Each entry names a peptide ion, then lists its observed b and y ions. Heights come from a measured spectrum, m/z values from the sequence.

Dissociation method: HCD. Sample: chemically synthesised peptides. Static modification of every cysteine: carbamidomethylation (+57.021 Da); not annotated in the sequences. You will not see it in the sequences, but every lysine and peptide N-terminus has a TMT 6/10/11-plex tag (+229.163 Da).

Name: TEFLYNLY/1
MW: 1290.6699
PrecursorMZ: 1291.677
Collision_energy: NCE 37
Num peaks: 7
331.218 18 b1
460.260 90 b2
607.329 100 b3
720.413 56 b4
883.476 22 b5
997.519 18 b6
1110.603 1 b7

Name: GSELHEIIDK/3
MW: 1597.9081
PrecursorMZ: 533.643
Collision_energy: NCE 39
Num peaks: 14
287.192 2 b1
374.224 4 b2
376.276 53 y1
377.208 67 b5++
441.730 61 b6++
491.303 37 y2
498.272 7 b7++
503.266 55 b3
604.387 43 y3
616.350 100 b4
717.471 27 y4
753.409 5 b5
846.513 14 y5
882.452 5 b6

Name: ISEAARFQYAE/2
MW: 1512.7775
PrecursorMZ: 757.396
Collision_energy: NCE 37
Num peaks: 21
148.060 13 y1
219.098 17 y2
343.254 45 b1
382.161 4 y3
429.256 30 b6++
430.286 14 b2
502.790 5 b7++
559.329 37 b3
566.819 25 b8++
630.366 56 b4
648.351 31 b9++
683.869 24 b10++
701.403 38 b5
813.389 5 y6
857.504 4 b6
884.426 11 y7
955.463 45 y8
1004.573 8 b7
1084.506 15 y9
1132.631 3 b8
1171.538 100 y10

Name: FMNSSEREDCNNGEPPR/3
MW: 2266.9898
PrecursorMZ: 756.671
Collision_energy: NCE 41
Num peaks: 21
175.119 46 y1
272.172 8 y2
369.224 100 y3
377.239 21 b1
508.279 11 b2
541.269 8 b7++
555.289 6 y5
622.322 12 b3
663.303 23 b9++
669.331 7 y6
709.354 9 b4
743.319 6 b10++
783.374 5 y7
796.386 11 b5
800.340 8 b11++
857.362 7 b12++
885.872 7 b13++
925.429 10 b6
943.405 23 y8
950.394 16 b14++
1058.432 7 y9

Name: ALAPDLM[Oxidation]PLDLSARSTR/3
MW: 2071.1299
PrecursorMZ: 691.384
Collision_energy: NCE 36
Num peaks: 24
175.119 16 y1
276.167 1 y2
295.672 1 y5++
301.207 21 b1
339.188 3 y6++
363.199 7 y3
395.730 92 y7++
414.291 26 b2
453.244 5 y8++
485.328 56 b3
519.300 2 y4
558.312 39 y10++
590.337 3 y5
677.369 4 y6
688.372 10 y12++
697.408 100 b5
790.453 16 y7
794.412 5 y14++
810.492 35 b6
829.930 1 y15++
905.480 7 y8
957.528 10 b7
1018.564 1 y9
1115.617 15 y10

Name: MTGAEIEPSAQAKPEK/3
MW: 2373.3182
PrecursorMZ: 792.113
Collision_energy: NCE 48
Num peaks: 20
361.211 69 b1
376.276 65 y1
462.258 27 b2
480.318 3 y4++
505.318 12 y2
515.837 2 y5++
519.280 39 b3
590.317 50 b4
602.371 83 y3
658.901 1 y8++
707.427 3 y9++
719.360 100 b5
832.444 23 b6
959.629 5 y4
961.486 27 b7
1030.666 2 y5
1058.539 1 b8
1145.571 2 b9
1216.608 1 b10
1413.847 2 y9